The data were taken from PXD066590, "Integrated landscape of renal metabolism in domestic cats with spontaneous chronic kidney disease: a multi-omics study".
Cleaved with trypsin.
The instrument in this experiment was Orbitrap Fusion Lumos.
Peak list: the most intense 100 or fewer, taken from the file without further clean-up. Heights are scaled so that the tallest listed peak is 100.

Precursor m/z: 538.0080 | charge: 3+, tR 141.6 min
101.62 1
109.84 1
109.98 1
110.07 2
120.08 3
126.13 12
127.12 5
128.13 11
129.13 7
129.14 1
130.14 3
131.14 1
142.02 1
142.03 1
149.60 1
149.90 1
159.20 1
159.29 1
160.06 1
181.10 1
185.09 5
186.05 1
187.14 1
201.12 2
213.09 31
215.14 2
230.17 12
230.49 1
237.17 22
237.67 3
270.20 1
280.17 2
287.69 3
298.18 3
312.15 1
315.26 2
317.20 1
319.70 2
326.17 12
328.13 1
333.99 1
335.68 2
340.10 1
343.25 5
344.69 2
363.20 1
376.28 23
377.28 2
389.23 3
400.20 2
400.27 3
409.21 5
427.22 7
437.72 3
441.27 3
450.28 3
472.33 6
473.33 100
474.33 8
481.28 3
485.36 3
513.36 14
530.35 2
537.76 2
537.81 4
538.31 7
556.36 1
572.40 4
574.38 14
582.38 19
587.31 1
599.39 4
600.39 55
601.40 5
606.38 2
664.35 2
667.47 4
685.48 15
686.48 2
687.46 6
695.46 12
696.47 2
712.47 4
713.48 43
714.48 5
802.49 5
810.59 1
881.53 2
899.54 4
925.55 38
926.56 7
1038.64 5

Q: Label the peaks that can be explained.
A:
376.28 y1
473.33 y2
237.17 y2^2+
574.38 y3
287.69 y3^2+
687.46 y4
802.49 y5
899.54 y6
450.28 y6^2+
343.25 b1
400.27 b2
513.36 b3
600.39 b4
713.48 b5
925.55 b7
1038.64 b8
556.36 y3-H2O
881.53 y6-H2O
441.27 y6-H2O^2+
582.38 b4-H2O
695.46 b5-H2O
315.26 a1
485.36 a3
572.40 a4
685.48 a5
185.09 internal PD-CO
187.14 internal LT-CO
201.12 internal LS
213.09 internal PD
215.14 internal LT
280.17 internal SIP-H2O
298.18 internal SIP
326.17 internal IPD
427.22 internal PDLT
230.17 whole tag
126.13 reporter ion
127.12 reporter ion
128.13 reporter ion
129.13 reporter ion
129.14 reporter ion
130.14 reporter ion
131.14 reporter ion
237.67 y2^2+ isotope
377.28 y1 isotope
474.33 y2 isotope
601.40 b4 isotope
686.48 a5 isotope
696.47 b5-H2O isotope
714.48 b5 isotope
926.56 b7 isotope

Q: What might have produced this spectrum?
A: (tmt)-LGLSIPDLTPK(tmt) (high)

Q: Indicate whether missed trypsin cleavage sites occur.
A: The peptide contains none.

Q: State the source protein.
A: Transmembrane protein 65 (TMEM65, A0ABI7YIX9), residues 237 to 247.

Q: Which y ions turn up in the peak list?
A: y1, y2, y3, y4, y5 and y6.

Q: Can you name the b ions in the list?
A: b1, b2, b3, b4, b5, b7 and b8.